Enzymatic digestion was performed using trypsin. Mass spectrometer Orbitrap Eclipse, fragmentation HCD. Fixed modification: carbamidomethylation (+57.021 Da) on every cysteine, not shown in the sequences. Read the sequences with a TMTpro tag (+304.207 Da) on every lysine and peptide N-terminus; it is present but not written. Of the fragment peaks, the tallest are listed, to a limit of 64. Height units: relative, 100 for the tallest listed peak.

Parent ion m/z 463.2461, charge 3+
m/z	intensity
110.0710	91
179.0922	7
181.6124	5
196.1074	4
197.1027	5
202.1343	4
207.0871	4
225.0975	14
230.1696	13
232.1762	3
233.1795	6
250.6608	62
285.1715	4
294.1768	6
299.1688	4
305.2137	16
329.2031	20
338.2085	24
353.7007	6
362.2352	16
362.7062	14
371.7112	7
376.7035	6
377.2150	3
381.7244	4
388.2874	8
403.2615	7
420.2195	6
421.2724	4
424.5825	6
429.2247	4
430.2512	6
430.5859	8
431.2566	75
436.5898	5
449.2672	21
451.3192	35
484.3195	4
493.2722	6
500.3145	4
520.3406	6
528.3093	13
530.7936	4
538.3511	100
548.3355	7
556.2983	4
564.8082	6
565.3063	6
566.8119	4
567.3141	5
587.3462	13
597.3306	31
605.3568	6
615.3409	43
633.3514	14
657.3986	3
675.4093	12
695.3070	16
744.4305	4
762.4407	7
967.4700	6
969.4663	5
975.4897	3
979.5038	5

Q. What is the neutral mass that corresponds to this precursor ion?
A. 1386.716 Da, the result of (m/z minus 1.00728) times 3.

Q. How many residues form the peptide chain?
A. A total of 7 residues.

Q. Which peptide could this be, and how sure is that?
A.
* GS(ph)PSHSK (prob. 99%)

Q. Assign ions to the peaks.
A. 451.32 -> y1, 538.35 -> y2, 675.41 -> y3, 338.21 -> y3^2, 762.44 -> y4, 381.72 -> y4^2, 430.25 -> y5^2, 362.24 -> b1, 520.34 -> y2-H2O, 657.40 -> y3-H2O, 329.20 -> y3-H2O^2, 744.43 -> y4-H2O, 431.26 -> b2-H3PO4, 528.31 -> b3-H3PO4, 615.34 -> b4-H3PO4, 695.31 -> b4-H2O, 376.70 -> b5-H3PO4^2, 420.22 -> b6-H3PO4^2, 430.59 -> precursor-H3PO4^3, 197.10 -> internal SH-CO, 207.09 -> internal SH-H2O, 225.10 -> internal SH, 110.07 -> Imm-H, 305.21 -> tag ion

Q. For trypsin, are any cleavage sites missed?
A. No missed cleavages.

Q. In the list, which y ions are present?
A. y1, y2, y3, y4 and y5.

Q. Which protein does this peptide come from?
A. Mediator of RNA polymerase II transcription subunit 1 (MED1, Q15648), residues 1446 to 1452.

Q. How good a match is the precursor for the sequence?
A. The error is +0.8 ppm relative to the theoretical m/z of 463.2457.